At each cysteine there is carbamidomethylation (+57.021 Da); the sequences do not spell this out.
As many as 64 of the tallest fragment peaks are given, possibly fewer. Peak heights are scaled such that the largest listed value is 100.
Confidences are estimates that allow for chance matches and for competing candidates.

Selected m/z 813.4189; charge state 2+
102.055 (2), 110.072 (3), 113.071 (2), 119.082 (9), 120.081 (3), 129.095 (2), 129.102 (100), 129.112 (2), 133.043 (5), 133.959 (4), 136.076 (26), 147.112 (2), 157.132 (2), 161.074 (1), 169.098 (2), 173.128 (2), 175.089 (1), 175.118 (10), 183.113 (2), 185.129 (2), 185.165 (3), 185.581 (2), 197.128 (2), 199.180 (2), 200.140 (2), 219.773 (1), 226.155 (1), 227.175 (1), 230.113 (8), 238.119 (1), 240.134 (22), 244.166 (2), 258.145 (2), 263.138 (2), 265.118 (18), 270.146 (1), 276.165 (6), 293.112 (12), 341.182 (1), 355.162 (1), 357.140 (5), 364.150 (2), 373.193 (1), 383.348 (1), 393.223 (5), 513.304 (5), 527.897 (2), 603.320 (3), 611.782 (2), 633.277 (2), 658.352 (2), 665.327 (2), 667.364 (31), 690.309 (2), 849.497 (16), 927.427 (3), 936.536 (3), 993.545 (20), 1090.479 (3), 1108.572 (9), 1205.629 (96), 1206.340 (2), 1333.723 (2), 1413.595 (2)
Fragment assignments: 175.118 y1 +R, 393.223 y3 +AF, 849.497 y7, 936.536 y8 +S, 993.545 y9 +G, 1108.572 y10 +D, 1205.629 y11 +P, 603.320 y11++, 1333.723 y12 +K, 667.364 y12++, 293.112 b2 +YE, 633.277 b5 +KPD, 690.309 b6 +G, 658.352 y12-H2O++, 265.118 a2, 157.132 int(IA-CO), 185.129 int(IA), 197.128 int(PV), 226.155 int(KP), 240.134 int(EK-H2O), 258.145 int(EK), 341.182 int(KPD), 357.140 int(PDGS), 102.055 imm E, 120.081 imm F, 129.112 imm R, 136.076 imm Y
Candidate peptides: {"YEKPDGSPVFIAFR": "high, 99%"}
Modified residues: none
Chemical formula: C77H112N18O21
Calculated monoisotopic mass: 1624.8249 Da
Precursor error: -1.0 ppm
From protein: CD166 antigen (ALCAM, Q13740)
Stretches of unproven order: Y1-E2, P8-I11, A12-F13

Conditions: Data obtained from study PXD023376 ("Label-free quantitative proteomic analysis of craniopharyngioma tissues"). Taxonomy: Homo sapiens. The sample: material: tumor tissue; clinical group: adamantinomatous craniopharyngioma. Proteolysis: trypsin. Recorded with HCD fragmentation (instrument: Q Exactive Plus).